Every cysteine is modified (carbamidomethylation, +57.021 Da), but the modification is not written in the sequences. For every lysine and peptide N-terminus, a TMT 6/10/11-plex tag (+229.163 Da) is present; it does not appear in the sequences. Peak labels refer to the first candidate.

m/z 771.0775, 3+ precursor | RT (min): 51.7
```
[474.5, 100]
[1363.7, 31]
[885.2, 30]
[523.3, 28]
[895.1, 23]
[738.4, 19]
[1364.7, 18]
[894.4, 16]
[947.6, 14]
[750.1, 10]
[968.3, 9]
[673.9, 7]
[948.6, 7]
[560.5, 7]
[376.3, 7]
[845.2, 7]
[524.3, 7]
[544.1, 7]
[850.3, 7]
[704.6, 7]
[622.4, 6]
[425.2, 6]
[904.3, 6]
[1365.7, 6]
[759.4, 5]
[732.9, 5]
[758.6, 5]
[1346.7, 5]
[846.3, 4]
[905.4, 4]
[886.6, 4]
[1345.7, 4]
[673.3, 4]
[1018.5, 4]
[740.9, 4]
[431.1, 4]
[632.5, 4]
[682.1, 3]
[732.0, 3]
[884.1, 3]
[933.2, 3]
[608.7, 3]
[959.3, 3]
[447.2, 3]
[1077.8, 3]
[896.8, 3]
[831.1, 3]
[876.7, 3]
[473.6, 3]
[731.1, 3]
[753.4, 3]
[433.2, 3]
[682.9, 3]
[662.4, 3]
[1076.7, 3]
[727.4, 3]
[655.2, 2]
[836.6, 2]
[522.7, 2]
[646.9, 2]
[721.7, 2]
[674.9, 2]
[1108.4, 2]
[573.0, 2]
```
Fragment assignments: 376.3 -> y1; 523.3 -> y2; 622.4 -> y3; 753.4 -> y4; 850.3 -> y5; 947.6 -> y6; 474.5 -> y6(2+); 1076.7 -> y7; 646.9 -> y9(2+); 662.4 -> b4; 904.3 -> b6; 1018.5 -> b7; 1363.7 -> b10; 894.4 -> b14(2+); 968.3 -> b15(2+); 885.2 -> b14-H2O(2+); 524.3 -> y2 13C; 905.4 -> b6 13C; 948.6 -> y6 13C; 1364.7 -> b10 13C
Peptide: FEGVELNTDEPPMVFK with an M+1 precursor
Posterior probability: 90%
Explained intensity: 60%; Cleavages seen: 10 of 15

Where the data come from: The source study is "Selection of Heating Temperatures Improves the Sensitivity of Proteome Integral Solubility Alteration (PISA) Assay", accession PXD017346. Source species: Homo sapiens. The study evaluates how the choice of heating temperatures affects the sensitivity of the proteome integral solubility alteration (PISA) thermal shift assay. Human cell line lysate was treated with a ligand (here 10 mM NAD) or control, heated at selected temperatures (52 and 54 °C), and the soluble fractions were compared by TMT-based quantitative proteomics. Sample conditions: material: cell line lysate. Proteolysis was carried out with trypsin. Peptides were fragmented with CID and the spectra were recorded on Orbitrap Fusion. Fragment m/z values are accurate only to about 0.5.